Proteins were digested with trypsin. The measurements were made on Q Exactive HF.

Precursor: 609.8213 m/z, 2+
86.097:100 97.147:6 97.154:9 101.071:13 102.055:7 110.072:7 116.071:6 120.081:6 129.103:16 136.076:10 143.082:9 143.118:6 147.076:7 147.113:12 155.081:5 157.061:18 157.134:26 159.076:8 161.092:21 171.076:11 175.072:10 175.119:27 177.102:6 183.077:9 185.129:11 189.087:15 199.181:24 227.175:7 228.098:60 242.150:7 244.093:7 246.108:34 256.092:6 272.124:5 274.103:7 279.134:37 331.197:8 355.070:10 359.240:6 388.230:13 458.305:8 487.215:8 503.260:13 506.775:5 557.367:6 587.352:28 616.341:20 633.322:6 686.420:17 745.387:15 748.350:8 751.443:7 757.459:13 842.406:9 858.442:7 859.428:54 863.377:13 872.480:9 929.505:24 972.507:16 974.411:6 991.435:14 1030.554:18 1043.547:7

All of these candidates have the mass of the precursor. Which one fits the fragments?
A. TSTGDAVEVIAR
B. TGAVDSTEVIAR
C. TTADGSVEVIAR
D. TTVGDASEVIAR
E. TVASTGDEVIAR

Candidate A. Matched fragment ions of the b and y series: 10 for A, 5 for B, 5 for C, 4 for D and 4 for E.

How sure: 99%
Interpreted peaks: 86.097 imm(L/I), 102.055 imm(E), 161.092 a2, 171.076 b2-H2O, 175.119 y1, 189.087 b2, 228.098 int(STG-H2O), 244.093 int(GDA), 246.108 int(STG), 256.092 int(TGD-H2O), 272.124 b3-H2O, 274.103 int(TGD), 359.240 y3, 458.305 y4, 506.775 y10-H2O^2, 587.352 y5, 686.420 y6, 757.459 y7, 872.480 y8, 929.505 y9, 1030.554 y10
Another precursor seems to contribute: LLQDDLESER [z=2] - 227.175 b2, 633.322 y5, 748.350 y6, 863.377 y7, 991.435 y8